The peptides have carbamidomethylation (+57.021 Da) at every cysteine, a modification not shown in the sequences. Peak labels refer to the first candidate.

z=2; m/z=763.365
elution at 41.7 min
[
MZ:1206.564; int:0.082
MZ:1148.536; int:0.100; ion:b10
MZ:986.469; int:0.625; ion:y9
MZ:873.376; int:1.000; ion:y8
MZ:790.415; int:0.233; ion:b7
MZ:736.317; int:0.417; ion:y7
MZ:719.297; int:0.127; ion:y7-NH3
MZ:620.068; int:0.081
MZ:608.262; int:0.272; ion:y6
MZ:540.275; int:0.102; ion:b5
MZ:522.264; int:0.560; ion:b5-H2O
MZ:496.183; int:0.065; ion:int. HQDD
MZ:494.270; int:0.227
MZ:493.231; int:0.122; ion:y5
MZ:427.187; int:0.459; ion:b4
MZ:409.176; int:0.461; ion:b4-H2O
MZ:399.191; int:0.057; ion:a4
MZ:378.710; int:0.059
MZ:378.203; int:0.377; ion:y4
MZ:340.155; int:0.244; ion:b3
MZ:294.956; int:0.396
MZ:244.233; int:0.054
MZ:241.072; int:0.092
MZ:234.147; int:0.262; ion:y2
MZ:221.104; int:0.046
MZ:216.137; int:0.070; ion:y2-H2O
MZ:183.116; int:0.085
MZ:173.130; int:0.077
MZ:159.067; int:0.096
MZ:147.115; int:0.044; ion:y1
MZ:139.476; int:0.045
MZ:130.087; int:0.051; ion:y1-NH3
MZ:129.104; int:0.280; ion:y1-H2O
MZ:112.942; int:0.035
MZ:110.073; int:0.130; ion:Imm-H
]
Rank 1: (pyro)-QDLSILHQDDGSSK (confidence 99%)
Modified residues: cyclisation to pyroglutamate on the N-terminus | Chemical formula: C63H100N18O26 | Calculated monoisotopic mass: 1524.7056 Da | Cleavages seen: 10 of 13 | Order not fixed by the main ion series: Q1-L3, G11-S12

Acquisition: The sample was obtained from Homo sapiens. Precursors were fragmented using HCD.